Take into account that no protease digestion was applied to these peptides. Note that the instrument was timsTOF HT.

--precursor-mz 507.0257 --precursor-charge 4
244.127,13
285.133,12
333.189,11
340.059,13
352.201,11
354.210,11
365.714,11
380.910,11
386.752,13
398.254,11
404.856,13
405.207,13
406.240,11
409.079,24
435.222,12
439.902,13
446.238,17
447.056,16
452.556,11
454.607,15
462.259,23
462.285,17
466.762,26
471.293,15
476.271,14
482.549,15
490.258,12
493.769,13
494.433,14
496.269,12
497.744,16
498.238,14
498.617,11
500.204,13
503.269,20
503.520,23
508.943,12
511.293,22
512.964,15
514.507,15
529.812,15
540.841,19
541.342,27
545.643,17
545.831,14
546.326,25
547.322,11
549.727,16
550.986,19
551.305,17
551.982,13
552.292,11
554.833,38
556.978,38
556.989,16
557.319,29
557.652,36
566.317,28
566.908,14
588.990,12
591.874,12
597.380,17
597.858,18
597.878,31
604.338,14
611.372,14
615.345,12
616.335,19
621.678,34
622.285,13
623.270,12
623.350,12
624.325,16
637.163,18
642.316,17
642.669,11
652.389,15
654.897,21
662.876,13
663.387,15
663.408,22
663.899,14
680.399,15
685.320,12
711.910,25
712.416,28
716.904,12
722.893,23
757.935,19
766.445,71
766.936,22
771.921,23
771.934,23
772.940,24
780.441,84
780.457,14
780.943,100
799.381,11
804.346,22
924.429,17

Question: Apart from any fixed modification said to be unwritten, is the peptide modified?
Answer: No modifications to list.

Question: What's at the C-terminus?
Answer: Tyrosine, written Y.

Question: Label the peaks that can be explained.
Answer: 804.346 = y6, 642.669 = y16+++, 554.833 = b10++, 611.372 = b11++, 654.897 = b12++, 711.910 = b13++, 780.441 = b14++, 566.317 = b15+++, 615.345 = b16+++, 545.831 = b10-H2O++, 546.326 = b10-NH3++, 771.934 = b14-NH3++, 712.416 = b13++ iso1, 780.943 = b14++ iso1

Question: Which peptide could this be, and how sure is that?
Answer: VEVKRPRGVSLSNHHFY
Certainty: almost certain
Alternative assignments: none close

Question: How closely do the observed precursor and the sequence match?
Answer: The error is +1.6 ppm, given a calculated m/z of 507.0249.

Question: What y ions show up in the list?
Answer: y6 and y16.